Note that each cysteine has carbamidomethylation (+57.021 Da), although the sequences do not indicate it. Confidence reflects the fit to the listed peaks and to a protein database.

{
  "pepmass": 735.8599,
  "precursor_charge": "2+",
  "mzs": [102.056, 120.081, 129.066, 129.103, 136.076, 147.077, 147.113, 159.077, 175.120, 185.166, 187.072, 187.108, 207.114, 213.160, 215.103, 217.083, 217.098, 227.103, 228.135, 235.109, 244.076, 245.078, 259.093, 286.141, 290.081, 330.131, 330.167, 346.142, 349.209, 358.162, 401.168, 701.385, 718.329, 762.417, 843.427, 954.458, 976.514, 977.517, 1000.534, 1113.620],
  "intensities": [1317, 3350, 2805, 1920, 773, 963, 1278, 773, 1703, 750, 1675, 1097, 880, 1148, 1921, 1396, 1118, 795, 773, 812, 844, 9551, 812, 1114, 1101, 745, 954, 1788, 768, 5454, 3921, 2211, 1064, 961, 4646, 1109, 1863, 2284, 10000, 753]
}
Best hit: ADVDVQP(ox)YAFTTK (likely, 70%) or anything else (unlikely, 30%)
Peak annotations:
m/z 147.113: y(1)
m/z 349.209: y(3)
m/z 843.427: y(7)
m/z 187.072: b(2)
m/z 286.141: b(3)
m/z 401.168: b(4)
m/z 129.103: y(1)-H2O
m/z 954.458: y(8)-NH3
m/z 159.077: a(2)
m/z 330.131: int(DVD)
m/z 120.081: imm. F
m/z 136.076: imm. Y

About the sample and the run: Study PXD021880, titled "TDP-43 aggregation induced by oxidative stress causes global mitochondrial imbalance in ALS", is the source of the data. This sample is of Mus musculus origin. Proteins were proteolysed with trypsin. The mass spectrometer was Q Exactive HF. Fragment m/z values are singly charged equivalents where a charge could be assigned, and as recorded otherwise.